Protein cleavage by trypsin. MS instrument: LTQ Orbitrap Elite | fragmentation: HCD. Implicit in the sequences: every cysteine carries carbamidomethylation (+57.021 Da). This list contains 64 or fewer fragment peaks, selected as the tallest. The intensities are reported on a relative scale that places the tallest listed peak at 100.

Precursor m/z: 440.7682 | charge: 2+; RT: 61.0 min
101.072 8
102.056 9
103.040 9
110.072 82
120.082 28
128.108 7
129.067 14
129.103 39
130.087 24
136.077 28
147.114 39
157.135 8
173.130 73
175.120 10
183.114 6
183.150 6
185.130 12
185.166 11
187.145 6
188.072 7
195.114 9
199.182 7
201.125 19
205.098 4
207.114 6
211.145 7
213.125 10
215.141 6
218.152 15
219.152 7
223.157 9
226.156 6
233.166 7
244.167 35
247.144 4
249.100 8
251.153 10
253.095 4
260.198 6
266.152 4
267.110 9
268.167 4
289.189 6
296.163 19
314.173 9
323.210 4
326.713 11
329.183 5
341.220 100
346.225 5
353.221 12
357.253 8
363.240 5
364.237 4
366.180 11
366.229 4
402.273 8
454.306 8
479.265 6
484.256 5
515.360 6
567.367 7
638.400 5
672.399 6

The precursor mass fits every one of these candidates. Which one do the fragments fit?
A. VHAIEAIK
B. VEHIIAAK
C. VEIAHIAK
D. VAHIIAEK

B

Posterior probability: 99%
Ions assigned: imm H = 110.072 | y1-H2O = 129.103 | y1 = 147.114 | y1-NH3 = 130.087 | a2 = 201.125 | y2 = 218.152 | b3 = 366.180 | y6++ = 326.713 | imm E = 102.056 | y4 = 402.273 | y3 = 289.189 | b4 = 479.265 | y5 = 515.360 | internal-HII = 364.237